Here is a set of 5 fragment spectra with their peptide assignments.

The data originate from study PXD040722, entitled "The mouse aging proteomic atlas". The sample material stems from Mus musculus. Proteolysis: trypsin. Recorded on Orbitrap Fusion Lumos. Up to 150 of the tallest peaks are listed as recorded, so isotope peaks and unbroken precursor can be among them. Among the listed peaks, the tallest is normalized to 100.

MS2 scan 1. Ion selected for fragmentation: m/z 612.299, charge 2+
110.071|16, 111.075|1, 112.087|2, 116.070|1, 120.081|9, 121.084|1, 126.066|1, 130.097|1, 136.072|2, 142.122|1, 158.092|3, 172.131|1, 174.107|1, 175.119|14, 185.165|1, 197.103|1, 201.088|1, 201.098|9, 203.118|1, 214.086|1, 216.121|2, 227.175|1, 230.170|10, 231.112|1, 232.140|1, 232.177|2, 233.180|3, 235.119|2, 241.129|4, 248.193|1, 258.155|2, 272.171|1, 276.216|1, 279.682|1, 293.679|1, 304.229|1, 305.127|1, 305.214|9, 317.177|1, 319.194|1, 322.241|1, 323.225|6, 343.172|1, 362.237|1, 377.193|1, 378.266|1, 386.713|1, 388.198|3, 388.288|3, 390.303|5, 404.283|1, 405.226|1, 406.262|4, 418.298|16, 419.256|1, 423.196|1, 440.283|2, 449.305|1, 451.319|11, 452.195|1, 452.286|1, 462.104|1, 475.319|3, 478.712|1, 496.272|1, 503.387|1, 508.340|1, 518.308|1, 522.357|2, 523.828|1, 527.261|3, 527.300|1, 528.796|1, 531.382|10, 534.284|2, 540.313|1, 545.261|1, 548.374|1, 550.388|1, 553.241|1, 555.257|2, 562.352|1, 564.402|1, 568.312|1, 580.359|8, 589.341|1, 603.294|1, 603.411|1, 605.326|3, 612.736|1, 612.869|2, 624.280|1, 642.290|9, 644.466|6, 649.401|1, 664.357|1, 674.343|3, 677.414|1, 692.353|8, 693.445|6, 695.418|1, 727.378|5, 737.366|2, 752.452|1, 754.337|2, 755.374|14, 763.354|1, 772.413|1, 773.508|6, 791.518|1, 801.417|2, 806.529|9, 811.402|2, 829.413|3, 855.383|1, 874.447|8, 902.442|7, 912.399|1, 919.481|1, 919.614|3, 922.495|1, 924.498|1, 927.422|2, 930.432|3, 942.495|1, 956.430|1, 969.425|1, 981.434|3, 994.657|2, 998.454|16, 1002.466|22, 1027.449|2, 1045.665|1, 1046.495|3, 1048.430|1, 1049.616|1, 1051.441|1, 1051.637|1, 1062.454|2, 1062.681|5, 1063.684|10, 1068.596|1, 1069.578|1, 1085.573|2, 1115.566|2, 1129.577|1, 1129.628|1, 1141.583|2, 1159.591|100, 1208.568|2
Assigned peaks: 755.374 b4, 175.119 y1, 305.214 whole tag, 642.290 b3, 120.081 imm F, 874.447 a5, 902.442 b5, 727.378 a4, 406.262 b1, 158.092 y1-NH3, 527.261 a2, 737.366 b4-H2O, 754.337 y6-CH4SO, 258.155 y2-CH4SO, 555.257 b2, 112.087 imm R-NH3, 624.280 b3-H2O, 305.127 y2-NH3, 378.266 a1, 405.226 y3-CH4SO, 518.308 y4-CH4SO, 603.294 prec-H2O^2, 452.195 y3-NH3, 121.084 imm F iso1
Shortlist:
* [+304.2071]-TC[+45.9877]SLFM[+15.9949]R [90%]

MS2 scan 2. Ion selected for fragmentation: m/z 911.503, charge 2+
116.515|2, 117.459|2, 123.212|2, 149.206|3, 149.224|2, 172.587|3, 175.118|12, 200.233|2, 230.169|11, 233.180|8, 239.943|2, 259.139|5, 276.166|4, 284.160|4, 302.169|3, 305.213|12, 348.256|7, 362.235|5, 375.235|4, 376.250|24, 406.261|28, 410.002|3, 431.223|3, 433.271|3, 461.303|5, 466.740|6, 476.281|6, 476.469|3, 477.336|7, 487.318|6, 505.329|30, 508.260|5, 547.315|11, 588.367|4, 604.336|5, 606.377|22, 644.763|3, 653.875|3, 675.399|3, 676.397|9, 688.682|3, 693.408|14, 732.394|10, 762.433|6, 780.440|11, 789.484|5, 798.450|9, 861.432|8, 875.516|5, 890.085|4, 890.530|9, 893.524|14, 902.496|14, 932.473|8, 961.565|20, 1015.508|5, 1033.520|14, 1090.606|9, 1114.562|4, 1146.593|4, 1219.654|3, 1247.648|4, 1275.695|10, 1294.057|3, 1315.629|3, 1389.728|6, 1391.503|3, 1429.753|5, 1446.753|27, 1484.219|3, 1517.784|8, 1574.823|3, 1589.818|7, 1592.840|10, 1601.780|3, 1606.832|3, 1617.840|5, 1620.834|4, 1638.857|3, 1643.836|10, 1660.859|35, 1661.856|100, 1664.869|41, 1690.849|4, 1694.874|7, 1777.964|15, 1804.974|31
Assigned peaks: 1446.753 y14, 376.250 b1, 961.565 y9, 902.496 prec-H2O^2, 1033.520 b8, 305.213 whole tag, 175.118 y1, 547.315 b3, 1275.695 y12, 732.394 b5, 676.397 y6, 890.530 y8, 1090.606 y10, 932.473 b7, 861.432 b6, 348.256 a1, 476.281 y4, 1389.728 y13, 259.139 y2-NH3, 604.336 b4, 1429.753 b12-H2O, 789.484 y7, 1015.508 b8-H2O, 276.166 y2, 1247.648 b10, 284.160 int TVT-H2O, 375.235 y3, 1219.654 a10, 433.271 b2, 302.169 int TVT
Shortlist:
* [+304.2071]-AGNGQEATITVTVTR [99%]

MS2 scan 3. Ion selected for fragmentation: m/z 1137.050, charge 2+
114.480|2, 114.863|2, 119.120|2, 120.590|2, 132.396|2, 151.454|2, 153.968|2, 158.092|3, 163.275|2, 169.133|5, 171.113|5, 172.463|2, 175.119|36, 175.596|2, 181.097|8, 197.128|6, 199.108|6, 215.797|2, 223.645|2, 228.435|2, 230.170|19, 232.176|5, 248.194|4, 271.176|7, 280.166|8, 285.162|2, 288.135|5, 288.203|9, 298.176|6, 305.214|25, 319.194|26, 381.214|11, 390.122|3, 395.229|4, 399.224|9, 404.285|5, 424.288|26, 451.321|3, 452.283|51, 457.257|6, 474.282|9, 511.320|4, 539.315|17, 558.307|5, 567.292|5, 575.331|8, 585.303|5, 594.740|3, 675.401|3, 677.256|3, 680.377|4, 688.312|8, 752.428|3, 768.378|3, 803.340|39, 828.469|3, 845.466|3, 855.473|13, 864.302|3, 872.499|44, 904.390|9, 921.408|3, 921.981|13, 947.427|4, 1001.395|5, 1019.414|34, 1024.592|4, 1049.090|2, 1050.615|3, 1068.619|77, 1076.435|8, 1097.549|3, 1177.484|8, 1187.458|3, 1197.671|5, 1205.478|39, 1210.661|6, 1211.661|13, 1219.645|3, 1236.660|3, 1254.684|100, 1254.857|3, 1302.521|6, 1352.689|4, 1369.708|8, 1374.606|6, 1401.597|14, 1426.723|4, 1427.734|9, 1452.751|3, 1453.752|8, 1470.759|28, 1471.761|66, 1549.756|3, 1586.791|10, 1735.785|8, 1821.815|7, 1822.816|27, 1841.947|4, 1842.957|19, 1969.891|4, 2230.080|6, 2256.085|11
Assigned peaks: 1254.684 y11, 1068.619 y9, 452.283 b1, 872.499 y7, 803.340 b4, 1205.478 b8, 175.119 y1, 1019.414 b6, 1470.759 y13, 424.288 a1, 305.214 whole tag, 539.315 b2, 1401.597 b10, 855.473 y7-NH3, 399.224 int PTVT, 474.282 y3, 904.390 b5, 288.203 y2, 1177.484 a8, 1369.708 y12, 181.097 int PT-H2O, 575.331 y4, 1076.435 b7, 688.312 b3, 280.166 int VPT-H2O, 271.176 y2-NH3, 1821.815 y16, 298.176 int VPT, 199.108 int PT, 457.257 y3-NH3, 1302.521 b9, 197.128 int PV, 558.307 y4-NH3, 1197.671 y10, 288.135 int TW, 169.133 int PV-CO, 585.303 int PTVTW, 171.113 int PT-CO, 1001.395 b6-H2O, 511.320 a2, 1352.689 y12-NH3, 395.229 int PVPT, 1452.751 y13-H2O, 1187.458 b8-H2O, 1050.615 y9-H2O, 158.092 y1-NH3
Shortlist:
* [+304.2071]-FSC[+45.9877]DTDGEPVPTVTWLR [90%]

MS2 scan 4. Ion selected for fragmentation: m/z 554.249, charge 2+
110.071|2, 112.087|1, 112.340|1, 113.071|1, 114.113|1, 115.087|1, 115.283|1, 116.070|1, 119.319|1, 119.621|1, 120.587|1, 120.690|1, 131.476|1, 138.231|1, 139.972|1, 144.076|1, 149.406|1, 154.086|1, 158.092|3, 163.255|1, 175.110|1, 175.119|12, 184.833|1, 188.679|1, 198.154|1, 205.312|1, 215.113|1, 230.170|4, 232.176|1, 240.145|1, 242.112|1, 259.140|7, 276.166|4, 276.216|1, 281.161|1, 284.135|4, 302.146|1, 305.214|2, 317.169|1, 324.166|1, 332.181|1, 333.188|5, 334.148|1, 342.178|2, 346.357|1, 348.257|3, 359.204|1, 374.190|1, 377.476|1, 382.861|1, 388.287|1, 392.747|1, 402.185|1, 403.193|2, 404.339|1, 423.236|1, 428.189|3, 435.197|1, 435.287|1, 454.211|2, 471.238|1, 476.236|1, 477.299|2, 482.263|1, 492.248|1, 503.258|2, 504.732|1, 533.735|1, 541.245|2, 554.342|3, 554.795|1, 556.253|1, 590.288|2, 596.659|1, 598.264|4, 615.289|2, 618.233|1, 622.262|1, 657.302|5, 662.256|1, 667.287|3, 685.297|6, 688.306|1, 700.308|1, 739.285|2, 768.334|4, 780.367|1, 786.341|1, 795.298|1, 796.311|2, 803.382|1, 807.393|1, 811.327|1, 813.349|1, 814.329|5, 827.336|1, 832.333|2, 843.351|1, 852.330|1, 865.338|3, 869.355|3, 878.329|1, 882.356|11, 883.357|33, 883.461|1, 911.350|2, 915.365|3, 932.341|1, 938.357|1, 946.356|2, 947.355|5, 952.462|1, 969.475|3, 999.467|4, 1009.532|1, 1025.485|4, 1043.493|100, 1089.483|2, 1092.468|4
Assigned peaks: 175.119 y1, 259.140 y2-NH3, 685.297 b4, 814.329 b5-H2O, 657.302 a4, 598.264 b3, 276.166 y2, 768.334 b5-CH4SO, 284.135 y5^2, 915.365 b6-H2O, 667.287 b4-H2O, 158.092 y1-NH3, 305.214 whole tag, 541.245 b2, 454.211 b1, 832.333 b5, 590.288 y6-CH4SO, 503.258 y5-CH4SO, 112.087 imm R-NH3, 359.204 y3-CH4SO
Shortlist:
* [+304.2071]-C[+45.9877]SGSM[+15.9949]TR [90%]

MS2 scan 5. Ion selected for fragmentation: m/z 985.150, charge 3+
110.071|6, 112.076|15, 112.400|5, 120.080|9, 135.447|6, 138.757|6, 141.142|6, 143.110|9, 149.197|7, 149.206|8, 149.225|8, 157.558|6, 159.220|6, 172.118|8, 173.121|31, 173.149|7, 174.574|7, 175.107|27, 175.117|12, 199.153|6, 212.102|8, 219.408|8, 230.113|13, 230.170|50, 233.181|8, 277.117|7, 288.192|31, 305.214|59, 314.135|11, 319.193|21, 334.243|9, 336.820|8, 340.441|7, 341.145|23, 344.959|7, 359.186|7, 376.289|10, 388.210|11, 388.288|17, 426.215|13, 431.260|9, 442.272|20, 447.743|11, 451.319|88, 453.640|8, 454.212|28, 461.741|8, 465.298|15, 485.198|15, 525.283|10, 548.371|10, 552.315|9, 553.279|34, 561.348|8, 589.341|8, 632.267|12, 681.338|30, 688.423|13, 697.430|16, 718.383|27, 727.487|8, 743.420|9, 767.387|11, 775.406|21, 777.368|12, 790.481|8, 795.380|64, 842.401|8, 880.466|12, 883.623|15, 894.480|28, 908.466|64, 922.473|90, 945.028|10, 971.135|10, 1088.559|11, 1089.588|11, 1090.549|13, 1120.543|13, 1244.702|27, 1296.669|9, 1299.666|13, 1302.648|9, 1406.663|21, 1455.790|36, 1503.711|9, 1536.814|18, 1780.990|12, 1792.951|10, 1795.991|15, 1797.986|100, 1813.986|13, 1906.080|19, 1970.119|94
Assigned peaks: 451.319 y1, 795.380 b4, 908.466 b5, 305.214 whole tag, 1455.790 y7, 553.279 b2, 681.338 b3, 454.212 b1, 1244.702 y5, 341.145 int PDQ, 883.623 y2, 426.215 a1, 1120.543 b7, 777.368 b4-H2O, 880.466 a5, 767.387 a4, 525.283 a2
Shortlist:
* [+304.2071]-C[+45.9877]VQNLPDQC[+45.9877]TPNPC[+45.9877]DK[+304.2071]K[+304.2071] [90%]